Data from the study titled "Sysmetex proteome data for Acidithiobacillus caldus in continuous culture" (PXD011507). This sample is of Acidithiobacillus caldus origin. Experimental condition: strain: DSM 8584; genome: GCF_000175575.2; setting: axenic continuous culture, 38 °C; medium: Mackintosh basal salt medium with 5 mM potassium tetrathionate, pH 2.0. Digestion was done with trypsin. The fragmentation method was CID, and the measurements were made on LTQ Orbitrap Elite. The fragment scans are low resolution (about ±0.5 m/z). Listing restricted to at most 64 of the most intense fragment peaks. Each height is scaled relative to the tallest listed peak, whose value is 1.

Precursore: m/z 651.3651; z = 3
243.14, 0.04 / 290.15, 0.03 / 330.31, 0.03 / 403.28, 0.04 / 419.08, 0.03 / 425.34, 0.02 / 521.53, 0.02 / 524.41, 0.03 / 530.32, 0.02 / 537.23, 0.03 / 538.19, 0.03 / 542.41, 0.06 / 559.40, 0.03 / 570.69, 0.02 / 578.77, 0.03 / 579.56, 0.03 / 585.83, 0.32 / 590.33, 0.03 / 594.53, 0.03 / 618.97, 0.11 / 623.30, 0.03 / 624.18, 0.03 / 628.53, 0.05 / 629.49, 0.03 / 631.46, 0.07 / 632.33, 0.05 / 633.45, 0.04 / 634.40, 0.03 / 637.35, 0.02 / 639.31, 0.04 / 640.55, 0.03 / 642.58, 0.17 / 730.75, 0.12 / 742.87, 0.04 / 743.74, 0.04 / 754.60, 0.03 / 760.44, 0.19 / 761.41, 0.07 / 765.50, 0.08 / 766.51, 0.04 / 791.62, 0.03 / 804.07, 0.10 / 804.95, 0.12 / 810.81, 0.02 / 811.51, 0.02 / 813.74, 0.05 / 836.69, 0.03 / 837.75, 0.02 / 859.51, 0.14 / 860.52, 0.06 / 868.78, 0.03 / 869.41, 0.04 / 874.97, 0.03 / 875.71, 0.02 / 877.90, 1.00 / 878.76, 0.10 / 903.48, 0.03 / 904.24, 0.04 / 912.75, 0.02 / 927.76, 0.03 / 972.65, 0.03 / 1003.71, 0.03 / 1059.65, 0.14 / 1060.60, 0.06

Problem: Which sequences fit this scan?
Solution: VVFFGRPAEIAGEYLRK
Reliability: 0.99

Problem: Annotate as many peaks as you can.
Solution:
y6	765.50
y13^2	730.75
y14^2	804.07
y15^2	877.90
b11^2	594.53
y6 M+1	766.51

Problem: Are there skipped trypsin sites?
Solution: Missed after R16; count 1.